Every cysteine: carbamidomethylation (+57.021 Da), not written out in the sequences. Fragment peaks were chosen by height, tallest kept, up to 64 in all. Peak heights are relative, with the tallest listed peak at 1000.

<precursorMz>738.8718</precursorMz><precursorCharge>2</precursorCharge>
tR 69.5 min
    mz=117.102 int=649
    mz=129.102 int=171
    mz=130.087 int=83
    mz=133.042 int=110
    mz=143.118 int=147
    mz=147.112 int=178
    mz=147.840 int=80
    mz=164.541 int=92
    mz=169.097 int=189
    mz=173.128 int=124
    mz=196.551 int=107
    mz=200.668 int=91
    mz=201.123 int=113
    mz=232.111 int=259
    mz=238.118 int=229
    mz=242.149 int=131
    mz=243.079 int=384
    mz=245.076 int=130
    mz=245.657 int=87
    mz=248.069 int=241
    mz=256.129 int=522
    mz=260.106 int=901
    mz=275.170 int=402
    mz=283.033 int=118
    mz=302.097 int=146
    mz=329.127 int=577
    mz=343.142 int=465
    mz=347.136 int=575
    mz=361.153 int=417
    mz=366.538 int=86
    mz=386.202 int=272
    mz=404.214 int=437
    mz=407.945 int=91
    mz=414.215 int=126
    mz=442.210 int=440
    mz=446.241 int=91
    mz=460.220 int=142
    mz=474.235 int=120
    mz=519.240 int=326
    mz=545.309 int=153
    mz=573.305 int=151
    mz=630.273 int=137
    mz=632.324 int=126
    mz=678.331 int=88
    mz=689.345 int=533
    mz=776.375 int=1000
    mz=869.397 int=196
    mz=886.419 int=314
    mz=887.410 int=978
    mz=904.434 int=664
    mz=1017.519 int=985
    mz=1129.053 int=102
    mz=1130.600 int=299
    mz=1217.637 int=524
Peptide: VCSLIQSGLDEGAK, probability 0.99
Mods: only the fixed ones | Chemical formula: C61H105N17O23S | Calculated monoisotopic mass: 1475.7290 Da | Explained intensity: 77% | Backbone bonds with an ion: 11 of 13 | From protein: Methylmalonate-semialdehyde/malonate-semialdehyde dehydrogenase [acylating], mitochondrial (ALDH6A1, A0A671UE45) | Location: 357-370 | Taxon: Sparus aurata
Assignments: 129.10 (y1-18), 130.09 (y1-17), 133.04 (imm C(cam)), 147.11 (y1), 201.12 (y2-17), 232.11 (a2), 242.15 (internal IQ), 245.08 (internal DE), 248.07 (internal CS), 260.11 (b2), 275.17 (y3), 302.10 (internal DEG), 329.13 (b3-18), 343.14 (internal CSL-18), 347.14 (b3), 361.15 (internal CSL), 386.20 (y4-18), 404.21 (y4), 442.21 (b4-18), 460.22 (b4), 474.24 (internal CSLI), 519.24 (y5), 545.31 (a5), 573.31 (b5), 632.32 (y6), 689.35 (y7), 776.38 (y8), 886.42 (y9-18), 887.41 (y9-17), 904.43 (y9), 1017.52 (y10), 1130.60 (y11), 1217.64 (y12)

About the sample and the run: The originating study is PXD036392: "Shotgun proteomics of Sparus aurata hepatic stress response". The sample was taken from Sparus aurata. The sample: material: liver; trial: net handling; time: 45 days. Digest: trypsin. Acquisition was done on Q Exactive.